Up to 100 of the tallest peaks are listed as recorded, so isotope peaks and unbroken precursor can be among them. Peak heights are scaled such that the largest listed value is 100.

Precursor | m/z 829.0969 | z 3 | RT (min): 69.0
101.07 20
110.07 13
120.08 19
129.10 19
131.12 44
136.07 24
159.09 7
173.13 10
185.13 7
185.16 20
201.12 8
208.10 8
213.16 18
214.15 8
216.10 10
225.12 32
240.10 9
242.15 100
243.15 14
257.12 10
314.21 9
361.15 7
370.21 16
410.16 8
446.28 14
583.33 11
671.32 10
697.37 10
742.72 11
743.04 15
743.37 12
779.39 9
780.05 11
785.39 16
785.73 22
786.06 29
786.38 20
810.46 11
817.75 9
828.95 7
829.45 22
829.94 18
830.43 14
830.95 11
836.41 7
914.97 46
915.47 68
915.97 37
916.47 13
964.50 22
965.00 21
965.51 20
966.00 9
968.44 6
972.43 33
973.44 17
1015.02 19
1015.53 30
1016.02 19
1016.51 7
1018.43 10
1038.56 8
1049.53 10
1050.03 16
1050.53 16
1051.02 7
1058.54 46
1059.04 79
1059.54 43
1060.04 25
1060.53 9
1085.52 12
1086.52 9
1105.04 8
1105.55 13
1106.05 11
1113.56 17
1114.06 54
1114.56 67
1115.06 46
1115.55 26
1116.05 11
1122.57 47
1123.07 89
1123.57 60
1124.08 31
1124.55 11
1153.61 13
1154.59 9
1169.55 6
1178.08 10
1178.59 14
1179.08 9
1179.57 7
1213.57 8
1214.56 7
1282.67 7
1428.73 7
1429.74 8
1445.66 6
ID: IQQSTVGNTGAFKDEVLNHWLK
Assignment confidence: 0.99
Monoisotopic mass: 2484.2761 Da
Explained intensity: 66%
Protein match: Phosphatidylinositol 4,5-bisphosphate 3-kinase catalytic subunit gamma isoform (PIK3CG, P48736)
Residues whose order the peaks leave open: I1-Q2, G7-K13, E15-V16, W20-K22
Matched peaks: 101.07 -> immonium Q, 110.07 -> immonium H, 120.08 -> immonium F, 129.10 -> y1-H2O, 159.09 -> immonium W, 214.15 -> a2, 225.12 -> b2-NH3, 242.15 -> b2, 243.15 -> b2 iso1, 370.21 -> b3, 446.28 -> y3, 583.33 -> y4, 697.37 -> y5, 810.46 -> y6, 914.97 -> y16^2+, 915.47 -> y16^2+ iso1, 915.97 -> y16^2+ iso2, 916.47 -> y16^2+ iso3, 964.50 -> y17^2+, 965.00 -> y17^2+ iso1, 965.51 -> y17^2+ iso2, 1015.02 -> y18^2+, 1015.53 -> y18^2+ iso1, 1016.02 -> y18^2+ iso2, 1038.56 -> y8, 1049.53 -> y19-H2O^2+, 1050.03 -> y19-NH3^2+, 1050.53 -> y19-NH3^2+ iso1, 1051.02 -> y19-NH3^2+ iso2, 1058.54 -> y19^2+, 1059.04 -> y19^2+ iso1, 1059.54 -> y19^2+ iso2, 1060.04 -> y19^2+ iso3, 1114.06 -> y20-NH3^2+, 1114.56 -> y20-NH3^2+ iso1, 1115.06 -> y20-NH3^2+ iso2, 1115.55 -> y20-NH3^2+ iso3, 1122.57 -> y20^2+, 1123.07 -> y20^2+ iso1, 1123.57 -> y20^2+ iso2, 1124.08 -> y20^2+ iso3, 1153.61 -> y9, 1178.08 -> y21-NH3^2+, 1178.59 -> y21-NH3^2+ iso1, 1179.08 -> y21-NH3^2+ iso2, 1179.57 -> y21-NH3^2+ iso3

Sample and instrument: Sample species: Homo sapiens. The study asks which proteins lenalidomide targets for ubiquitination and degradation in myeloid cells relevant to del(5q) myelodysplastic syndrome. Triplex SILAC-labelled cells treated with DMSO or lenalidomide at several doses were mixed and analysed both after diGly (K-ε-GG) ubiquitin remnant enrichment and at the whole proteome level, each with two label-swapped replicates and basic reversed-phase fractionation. The proteins had been digested by trypsin. The fragmentation method was HCD.